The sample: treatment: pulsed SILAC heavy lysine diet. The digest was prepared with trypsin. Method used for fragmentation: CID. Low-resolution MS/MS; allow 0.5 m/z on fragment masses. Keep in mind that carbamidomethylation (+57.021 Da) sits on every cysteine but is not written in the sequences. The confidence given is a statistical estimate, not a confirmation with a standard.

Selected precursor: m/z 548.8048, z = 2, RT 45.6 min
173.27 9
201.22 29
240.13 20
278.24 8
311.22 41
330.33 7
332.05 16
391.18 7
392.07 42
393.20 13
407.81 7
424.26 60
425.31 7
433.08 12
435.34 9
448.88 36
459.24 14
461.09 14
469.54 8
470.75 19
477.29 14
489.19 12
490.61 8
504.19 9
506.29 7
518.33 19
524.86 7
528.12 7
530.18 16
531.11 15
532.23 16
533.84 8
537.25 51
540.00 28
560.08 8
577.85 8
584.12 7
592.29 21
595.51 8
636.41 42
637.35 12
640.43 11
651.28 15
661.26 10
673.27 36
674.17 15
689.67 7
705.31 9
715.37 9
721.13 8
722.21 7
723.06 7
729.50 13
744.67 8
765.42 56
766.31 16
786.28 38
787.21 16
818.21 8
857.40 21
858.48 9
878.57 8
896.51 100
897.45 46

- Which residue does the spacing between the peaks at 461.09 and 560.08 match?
  Delta = 98.99; match: valine (V) (residue mass 99.07).

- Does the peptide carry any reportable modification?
  Yes, the peptide bears a heavy SILAC label on K10.

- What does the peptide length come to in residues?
  Residue count: 10.

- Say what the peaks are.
  240.13 -> y2 | 311.22 -> y3 | 332.05 -> b3 | 424.26 -> y4 | 425.31 -> y4 M+1 | 433.08 -> a4 | 448.88 -> y8 2+ | 461.09 -> b4 | 532.23 -> a5 | 537.25 -> y5 | 540.00 -> precursor-H2O 2+ | 560.08 -> b5 | 636.41 -> y6 | 637.35 -> y6 M+1 | 673.27 -> b6 | 674.17 -> b6 M+1 | 765.42 -> y7 | 766.31 -> y7 M+1 | 786.28 -> b7 | 787.21 -> b7 M+1 | 857.40 -> b8 | 858.48 -> b8 M+1 | 878.57 -> y8-H2O | 896.51 -> y8 | 897.45 -> y8 M+1

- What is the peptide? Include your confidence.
  AEMEVLLASK(+6.02)
Confidence: secure

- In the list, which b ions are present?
  b3, b4, b5, b6, b7 and b8.

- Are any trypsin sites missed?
  No.

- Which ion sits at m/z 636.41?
  The ion observed at m/z 636.41 is y6. It represents the last 6 residues (VLLASK), charge 1+.